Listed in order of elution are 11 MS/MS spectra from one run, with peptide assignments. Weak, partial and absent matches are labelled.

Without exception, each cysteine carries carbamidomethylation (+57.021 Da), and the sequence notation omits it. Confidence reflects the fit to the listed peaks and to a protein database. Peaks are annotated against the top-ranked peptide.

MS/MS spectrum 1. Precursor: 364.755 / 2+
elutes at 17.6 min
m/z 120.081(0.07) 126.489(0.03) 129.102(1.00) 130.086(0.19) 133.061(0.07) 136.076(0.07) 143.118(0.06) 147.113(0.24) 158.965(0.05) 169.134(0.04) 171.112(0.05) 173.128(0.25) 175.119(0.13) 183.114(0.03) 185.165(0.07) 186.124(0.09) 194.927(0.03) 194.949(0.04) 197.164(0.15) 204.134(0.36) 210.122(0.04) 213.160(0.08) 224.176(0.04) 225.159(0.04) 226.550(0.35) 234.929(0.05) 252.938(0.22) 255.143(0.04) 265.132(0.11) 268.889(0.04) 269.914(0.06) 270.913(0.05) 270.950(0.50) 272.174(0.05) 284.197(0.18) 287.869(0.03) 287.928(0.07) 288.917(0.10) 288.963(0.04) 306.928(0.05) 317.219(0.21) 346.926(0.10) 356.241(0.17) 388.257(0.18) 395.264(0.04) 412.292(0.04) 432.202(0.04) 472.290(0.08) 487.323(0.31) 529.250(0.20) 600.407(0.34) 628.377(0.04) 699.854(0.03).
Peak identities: y1 +K at 147.113; y2 +G at 204.134; y3 +L at 317.219; y4 +A at 388.257; y5 +V at 487.323; y6 +L at 600.407; b4 at 412.292; y1-H2O at 129.102; y1-NH3 at 130.086; y2-H2O at 186.124; b2-H2O at 224.176; b2-NH3 at 225.159; b4-NH3 at 395.264; parent-NH3(2+) at 356.241; int. LVA at 284.197
Putative peptide: KLVALGK
Confidence: secure
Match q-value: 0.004 | Precursor neutral mass: 727.495 Da

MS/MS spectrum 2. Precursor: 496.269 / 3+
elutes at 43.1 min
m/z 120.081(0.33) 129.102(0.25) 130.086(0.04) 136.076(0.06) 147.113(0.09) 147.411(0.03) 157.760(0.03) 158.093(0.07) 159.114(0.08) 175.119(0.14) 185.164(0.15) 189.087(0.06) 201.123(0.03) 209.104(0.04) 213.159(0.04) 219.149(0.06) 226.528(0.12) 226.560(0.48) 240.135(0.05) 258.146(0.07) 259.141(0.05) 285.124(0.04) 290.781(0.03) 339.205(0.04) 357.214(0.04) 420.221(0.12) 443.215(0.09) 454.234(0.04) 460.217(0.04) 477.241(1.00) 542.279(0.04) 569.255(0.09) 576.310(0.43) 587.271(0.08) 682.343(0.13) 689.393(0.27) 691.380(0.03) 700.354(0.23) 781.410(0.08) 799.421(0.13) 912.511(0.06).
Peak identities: none made
Putative peptide: unassigned
Precursor neutral mass: 1485.785 Da
Several fragments fit a peptide of similar m/z: EKVDDIVLVGGSTR, charge 3, m/z 496.61; its peaks: y1 at 175.119; b2 at 258.146; b3 at 357.214; y4 at 420.221; y5 at 477.241; y6 at 576.310; b5 at 587.271; y7 at 689.393; b6 at 700.354; b7 at 799.421

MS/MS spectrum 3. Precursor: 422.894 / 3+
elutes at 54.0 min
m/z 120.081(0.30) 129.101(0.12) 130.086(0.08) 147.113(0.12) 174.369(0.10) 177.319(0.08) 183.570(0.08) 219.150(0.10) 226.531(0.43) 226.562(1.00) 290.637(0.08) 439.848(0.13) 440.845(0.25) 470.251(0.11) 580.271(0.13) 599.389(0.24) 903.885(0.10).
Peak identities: y1 +K at 147.113; y8(2+) at 470.251; b5 at 580.271; b5(2+) at 290.637; y1-H2O at 129.101; y1-NH3 at 130.086
Putative peptide: LDVHDIANLEK
Confidence: probable
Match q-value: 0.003 | Precursor neutral mass: 1265.660 Da

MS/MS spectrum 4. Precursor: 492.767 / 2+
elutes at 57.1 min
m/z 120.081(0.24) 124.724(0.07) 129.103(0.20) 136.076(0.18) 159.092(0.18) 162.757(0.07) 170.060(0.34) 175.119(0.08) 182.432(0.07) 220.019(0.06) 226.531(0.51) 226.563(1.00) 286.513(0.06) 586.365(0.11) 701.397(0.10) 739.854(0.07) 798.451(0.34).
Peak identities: y1 +R at 175.119; y5 at 586.365; y6 +D at 701.397; y7 +P at 798.451; imm W at 159.092
Putative peptide: WPDNLIAR
Confidence: probable
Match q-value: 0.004 | Precursor neutral mass: 983.519 Da

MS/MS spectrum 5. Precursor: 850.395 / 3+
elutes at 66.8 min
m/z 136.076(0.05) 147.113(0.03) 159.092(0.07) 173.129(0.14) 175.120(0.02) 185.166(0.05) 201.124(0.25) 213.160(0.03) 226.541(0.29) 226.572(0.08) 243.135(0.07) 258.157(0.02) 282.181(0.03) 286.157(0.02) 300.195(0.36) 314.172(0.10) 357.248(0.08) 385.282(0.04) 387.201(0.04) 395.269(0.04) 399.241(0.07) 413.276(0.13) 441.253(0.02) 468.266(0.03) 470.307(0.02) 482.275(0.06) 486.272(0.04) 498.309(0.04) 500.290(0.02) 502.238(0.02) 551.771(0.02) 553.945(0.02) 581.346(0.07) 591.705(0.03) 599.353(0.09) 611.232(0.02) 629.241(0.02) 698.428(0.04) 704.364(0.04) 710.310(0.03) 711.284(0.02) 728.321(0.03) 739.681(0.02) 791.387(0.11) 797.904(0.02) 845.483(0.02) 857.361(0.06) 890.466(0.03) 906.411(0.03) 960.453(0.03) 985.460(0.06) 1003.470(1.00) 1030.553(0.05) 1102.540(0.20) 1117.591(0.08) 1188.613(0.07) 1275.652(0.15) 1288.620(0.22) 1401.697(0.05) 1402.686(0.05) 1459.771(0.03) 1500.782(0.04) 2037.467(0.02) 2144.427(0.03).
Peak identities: none made
Putative peptide: not identified
Precursor neutral mass: 2548.163 Da
Several fragments fit a peptide of similar m/z: TVVIWVPDSGNGTVEK, charge 2, m/z 850.95; its peaks: y1 at 147.113; b2 at 201.124; b4 at 413.276; b5 at 599.353; b6 at 698.428; y8 at 791.387; y9 at 906.411; y10 at 1003.470; y11 at 1102.540; y12 at 1288.620; y13 at 1401.697

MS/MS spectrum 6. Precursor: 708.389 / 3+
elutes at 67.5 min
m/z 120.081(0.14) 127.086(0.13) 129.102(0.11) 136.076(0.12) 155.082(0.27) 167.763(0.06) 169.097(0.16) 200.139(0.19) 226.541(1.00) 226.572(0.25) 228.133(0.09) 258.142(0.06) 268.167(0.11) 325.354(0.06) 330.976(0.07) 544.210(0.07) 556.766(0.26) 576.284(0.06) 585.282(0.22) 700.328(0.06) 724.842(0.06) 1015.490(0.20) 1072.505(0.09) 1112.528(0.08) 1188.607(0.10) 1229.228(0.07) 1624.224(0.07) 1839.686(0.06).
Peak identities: none made
Putative peptide: no confident match
Precursor neutral mass: 2122.145 Da

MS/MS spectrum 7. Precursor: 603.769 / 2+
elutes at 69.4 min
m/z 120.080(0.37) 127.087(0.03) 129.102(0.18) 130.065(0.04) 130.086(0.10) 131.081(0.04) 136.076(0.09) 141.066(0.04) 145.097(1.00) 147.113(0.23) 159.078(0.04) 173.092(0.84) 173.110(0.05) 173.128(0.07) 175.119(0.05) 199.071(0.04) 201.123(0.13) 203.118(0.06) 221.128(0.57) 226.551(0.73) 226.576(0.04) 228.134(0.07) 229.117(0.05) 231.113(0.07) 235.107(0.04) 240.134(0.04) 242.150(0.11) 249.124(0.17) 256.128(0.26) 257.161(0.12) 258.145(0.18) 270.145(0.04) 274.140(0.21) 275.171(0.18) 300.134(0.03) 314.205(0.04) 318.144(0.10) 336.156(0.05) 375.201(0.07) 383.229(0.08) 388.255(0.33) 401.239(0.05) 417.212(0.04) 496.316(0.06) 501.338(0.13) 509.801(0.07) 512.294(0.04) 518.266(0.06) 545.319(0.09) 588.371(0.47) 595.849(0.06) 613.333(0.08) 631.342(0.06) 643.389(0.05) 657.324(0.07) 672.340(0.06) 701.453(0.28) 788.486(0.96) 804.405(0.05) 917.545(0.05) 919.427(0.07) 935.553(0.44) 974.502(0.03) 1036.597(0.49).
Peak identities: y1 +K at 147.113; y5 at 657.324; y6 +F at 804.405; y7 +D at 919.427; b2 +AS at 159.078; y1-H2O at 129.102; y1-NH3 at 130.086; b2-H2O at 141.066; a2 at 131.081; imm F at 120.080
Putative peptide: ASEDFFESFK
Confidence: favoured
Precursor neutral mass: 1205.523 Da

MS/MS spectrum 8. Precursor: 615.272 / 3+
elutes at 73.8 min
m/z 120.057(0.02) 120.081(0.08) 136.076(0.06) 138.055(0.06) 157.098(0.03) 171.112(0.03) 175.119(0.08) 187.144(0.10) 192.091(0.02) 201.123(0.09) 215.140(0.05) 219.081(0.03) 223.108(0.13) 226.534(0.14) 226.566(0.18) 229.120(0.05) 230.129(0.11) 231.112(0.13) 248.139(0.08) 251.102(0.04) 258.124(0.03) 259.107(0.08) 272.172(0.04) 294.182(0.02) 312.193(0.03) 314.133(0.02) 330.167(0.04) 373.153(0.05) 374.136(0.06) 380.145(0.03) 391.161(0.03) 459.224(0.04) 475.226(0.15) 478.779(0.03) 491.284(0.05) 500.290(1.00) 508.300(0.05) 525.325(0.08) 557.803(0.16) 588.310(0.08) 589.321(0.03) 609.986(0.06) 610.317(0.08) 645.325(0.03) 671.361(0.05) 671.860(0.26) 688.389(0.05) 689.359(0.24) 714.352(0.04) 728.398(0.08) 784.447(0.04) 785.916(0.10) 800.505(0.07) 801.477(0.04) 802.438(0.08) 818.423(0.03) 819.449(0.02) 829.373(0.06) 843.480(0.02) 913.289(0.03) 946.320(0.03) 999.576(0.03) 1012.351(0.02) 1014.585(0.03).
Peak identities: none made
Putative peptide: no confident match
Precursor neutral mass: 1842.794 Da
Several fragments fit a peptide of similar m/z: QFDILDDPTLYPRPR, charge 3, m/z 615.99; its peaks: y1 at 175.119; y2 at 272.172; b3 at 391.161; y4 at 525.325; y5 at 688.389; y6 at 801.477; y8 at 999.576

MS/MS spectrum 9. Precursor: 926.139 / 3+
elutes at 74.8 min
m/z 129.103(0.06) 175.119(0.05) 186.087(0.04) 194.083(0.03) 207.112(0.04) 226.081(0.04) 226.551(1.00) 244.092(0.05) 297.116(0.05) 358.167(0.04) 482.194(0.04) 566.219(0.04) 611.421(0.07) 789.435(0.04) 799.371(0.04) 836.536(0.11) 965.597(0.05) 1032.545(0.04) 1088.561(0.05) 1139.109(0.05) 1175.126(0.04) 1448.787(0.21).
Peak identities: none made
Putative peptide: unidentified
Precursor neutral mass: 2775.395 Da

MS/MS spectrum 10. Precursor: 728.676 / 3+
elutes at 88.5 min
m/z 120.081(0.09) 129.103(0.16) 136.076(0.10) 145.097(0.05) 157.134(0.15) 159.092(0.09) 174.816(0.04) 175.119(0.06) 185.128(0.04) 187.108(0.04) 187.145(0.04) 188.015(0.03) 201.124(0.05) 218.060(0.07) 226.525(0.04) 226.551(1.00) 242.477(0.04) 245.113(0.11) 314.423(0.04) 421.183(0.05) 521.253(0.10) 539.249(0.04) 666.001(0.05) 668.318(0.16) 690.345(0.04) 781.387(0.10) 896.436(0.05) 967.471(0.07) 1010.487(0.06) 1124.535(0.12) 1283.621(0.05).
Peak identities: none made
Putative peptide: not identified
Precursor neutral mass: 2183.006 Da

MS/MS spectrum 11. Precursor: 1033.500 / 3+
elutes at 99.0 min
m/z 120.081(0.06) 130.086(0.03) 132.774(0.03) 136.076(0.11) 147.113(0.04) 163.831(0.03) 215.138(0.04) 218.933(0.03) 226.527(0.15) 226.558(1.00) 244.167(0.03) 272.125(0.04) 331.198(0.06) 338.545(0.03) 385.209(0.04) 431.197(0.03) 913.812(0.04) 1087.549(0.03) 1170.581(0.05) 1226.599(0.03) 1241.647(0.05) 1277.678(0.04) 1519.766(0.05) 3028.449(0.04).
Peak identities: y1 +K at 147.113; y2 +P at 244.167; y3 +S at 331.198; y11 at 1241.647; y1-NH3 at 130.086; a2 at 215.138; int. AEA at 272.125; int. IAEA at 385.209; imm F at 120.081; imm Y at 136.076
Putative peptide: EIIFDSGTSNAYFDPSIAEAIYSYISPK
Confidence: uncertain
Precursor neutral mass: 3097.478 Da

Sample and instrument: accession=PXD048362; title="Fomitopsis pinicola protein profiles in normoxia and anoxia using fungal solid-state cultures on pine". Source organism: Fomitopsis pinicola. Proteins were subjected to digestion with trypsin. The mass spectrometer used for acquisition was Orbitrap Exploris 480.